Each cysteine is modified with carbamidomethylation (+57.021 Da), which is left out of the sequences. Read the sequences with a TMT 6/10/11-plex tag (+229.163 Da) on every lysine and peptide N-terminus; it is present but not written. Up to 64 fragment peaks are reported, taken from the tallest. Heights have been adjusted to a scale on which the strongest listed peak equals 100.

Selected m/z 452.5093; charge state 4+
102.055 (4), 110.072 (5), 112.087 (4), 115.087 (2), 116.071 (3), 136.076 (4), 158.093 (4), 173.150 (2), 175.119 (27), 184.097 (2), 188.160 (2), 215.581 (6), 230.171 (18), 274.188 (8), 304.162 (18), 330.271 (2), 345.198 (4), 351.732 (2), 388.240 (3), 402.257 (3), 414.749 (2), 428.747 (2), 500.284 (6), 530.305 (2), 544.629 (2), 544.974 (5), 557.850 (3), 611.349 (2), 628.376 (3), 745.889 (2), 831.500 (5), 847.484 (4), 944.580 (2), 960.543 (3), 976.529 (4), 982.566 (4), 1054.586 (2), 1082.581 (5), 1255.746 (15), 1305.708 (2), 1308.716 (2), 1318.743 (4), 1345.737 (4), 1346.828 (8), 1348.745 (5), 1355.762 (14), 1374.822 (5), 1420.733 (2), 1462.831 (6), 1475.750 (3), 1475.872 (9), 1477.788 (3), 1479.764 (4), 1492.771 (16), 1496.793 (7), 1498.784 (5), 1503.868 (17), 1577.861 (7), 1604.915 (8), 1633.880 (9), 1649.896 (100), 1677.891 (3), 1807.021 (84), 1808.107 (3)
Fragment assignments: 175.119: y1 +R; 304.162: y2 +E; 847.484: y5 +GKE; 976.529: y6 +E; 1462.831: y8 +KE; 345.198: b1 +D; 351.732: b2^2+ +K; 831.500: b3 +E; 960.543: b4 +E; 1374.822: b6 +GK; 1503.868: b7 +E; 544.974: b8^3+ +E; 158.093: y1-NH3; 500.284: b5-H2O^2+; 1346.828: a6; 1475.872: a7; 1807.021: p; 102.055: imm(E); 112.087: imm(R-NH3); 230.171: cleaved tag
Peptide matches:
1) DKEEGKEER [very strong]
Chemical formula: C68[13C]12H134N17[15N]3O26; Calculated monoisotopic mass: 1806.0092 Da; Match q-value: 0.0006; Source protein: Rab-like protein 6 (RABL6, Q3YEC7); Residues whose order the peaks leave open: G5-K6

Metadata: Sample origin: Homo sapiens. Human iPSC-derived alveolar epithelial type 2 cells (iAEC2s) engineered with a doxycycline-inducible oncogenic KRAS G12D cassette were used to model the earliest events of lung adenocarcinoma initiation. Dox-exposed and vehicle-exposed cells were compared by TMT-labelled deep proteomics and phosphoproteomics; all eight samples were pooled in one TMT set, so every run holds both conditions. Recorded for this sample: strain: iPSC line with NKX2-1 GFP and SFTPC tdTomato reporters; material: iPSC-derived alveolar epithelial type 2 cells; genotype: doxycycline-inducible KRAS G12D in AAVS1; extract: whole proteome; tmt mix: doxycycline vs vehicle. Protein cleavage by trypsin. Recorded on Q Exactive HF-X. Charge deconvolution was applied to those fragments whose charge was readable.